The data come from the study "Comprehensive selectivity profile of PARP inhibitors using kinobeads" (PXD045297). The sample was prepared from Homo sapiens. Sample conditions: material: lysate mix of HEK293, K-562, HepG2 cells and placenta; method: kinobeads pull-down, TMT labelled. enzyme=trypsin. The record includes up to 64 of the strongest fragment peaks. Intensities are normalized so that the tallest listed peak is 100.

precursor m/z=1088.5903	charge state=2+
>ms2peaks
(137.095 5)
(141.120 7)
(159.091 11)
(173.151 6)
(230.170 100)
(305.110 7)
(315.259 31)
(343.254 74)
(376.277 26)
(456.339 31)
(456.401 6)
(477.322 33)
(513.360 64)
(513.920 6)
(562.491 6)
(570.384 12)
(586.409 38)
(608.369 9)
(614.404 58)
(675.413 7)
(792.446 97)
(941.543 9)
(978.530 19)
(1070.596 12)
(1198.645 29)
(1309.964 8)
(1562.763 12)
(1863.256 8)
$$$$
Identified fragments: 159.091 (W immonium); 230.170 (intact tag); 315.259 (a(1)); 343.254 (b(1)); 376.277 (y(1)); 456.339 (b(2)); 477.322 (y(2)); 513.360 (b(3)); 586.409 (a(4)); 608.369 (y(3)); 614.404 (b(4)); 792.446 (y(5)); 941.543 (b(7)); 978.530 (y(6)); 1070.596 (b(8)); 1198.645 (b(9)); 1562.763 (y(11))
Candidate: [TMT6plex]-LLGTPTEEQWPSMTK[TMT6plex]
Confidence: 99%
Competing matches: none
Calculated mass: 2175.1651 Da; Precursor error: +0.4 ppm; Matched intensity: 90%; Species: Homo sapiens; Neutral mass: 2175.166 Da